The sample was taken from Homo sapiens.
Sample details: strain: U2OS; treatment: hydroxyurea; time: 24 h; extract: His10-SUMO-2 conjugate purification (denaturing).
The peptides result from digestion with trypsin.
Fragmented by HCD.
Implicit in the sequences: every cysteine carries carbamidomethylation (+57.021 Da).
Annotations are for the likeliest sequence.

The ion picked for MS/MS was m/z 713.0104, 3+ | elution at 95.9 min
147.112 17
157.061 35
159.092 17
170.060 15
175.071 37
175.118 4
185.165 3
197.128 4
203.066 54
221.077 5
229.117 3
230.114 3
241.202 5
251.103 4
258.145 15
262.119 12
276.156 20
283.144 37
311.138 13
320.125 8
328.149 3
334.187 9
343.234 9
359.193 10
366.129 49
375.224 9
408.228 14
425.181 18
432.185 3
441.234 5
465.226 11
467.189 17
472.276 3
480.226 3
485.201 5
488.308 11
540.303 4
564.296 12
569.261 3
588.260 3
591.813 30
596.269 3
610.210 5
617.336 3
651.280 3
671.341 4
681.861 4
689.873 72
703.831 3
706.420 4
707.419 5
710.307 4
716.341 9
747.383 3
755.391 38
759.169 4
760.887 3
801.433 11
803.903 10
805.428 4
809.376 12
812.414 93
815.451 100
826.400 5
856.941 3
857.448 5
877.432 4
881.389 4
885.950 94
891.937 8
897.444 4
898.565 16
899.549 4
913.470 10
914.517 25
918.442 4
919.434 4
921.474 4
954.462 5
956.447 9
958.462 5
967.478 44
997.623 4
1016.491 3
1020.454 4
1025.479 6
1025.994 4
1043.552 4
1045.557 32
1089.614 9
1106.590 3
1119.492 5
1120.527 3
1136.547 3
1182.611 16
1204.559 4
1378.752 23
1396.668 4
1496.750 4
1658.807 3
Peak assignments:
m/z 147.112: y1
m/z 276.156: y2
m/z 375.224: y3
m/z 488.308: y4
m/z 815.451: y7
m/z 408.228: y7^2
m/z 914.517: y8
m/z 1045.557: y9
m/z 1182.611: y10
m/z 591.813: y10^2
m/z 689.873: y12^2
m/z 755.391: y13^2
m/z 812.414: y14^2
m/z 885.950: y15^2
m/z 967.478: y16^2
m/z 203.066: b2
m/z 366.129: b3
m/z 258.145: y2-H2O
m/z 803.903: y14-NH3^2
m/z 877.432: y15-NH3^2
m/z 610.210: b5-NH3
m/z 175.071: a2
m/z 197.128: internal PV
m/z 229.117: internal VE
m/z 262.119: internal FN
m/z 283.144: internal YF-CO
m/z 311.138: internal YF
m/z 328.149: internal PTE
m/z 334.187: internal PVH
m/z 425.181: internal YFN
m/z 441.234: internal PTEL
m/z 465.226: internal MPVH
m/z 540.303: internal PTELV
m/z 564.296: internal PVHMV
Peptide matches:
  SDYFNMPVHMVPTELVEK via the M+1 peak - 90%
Chemical formula: C96H146N22O29S2; Calculated mass: 2135.0067 Da; Cleavages seen: 13 of 17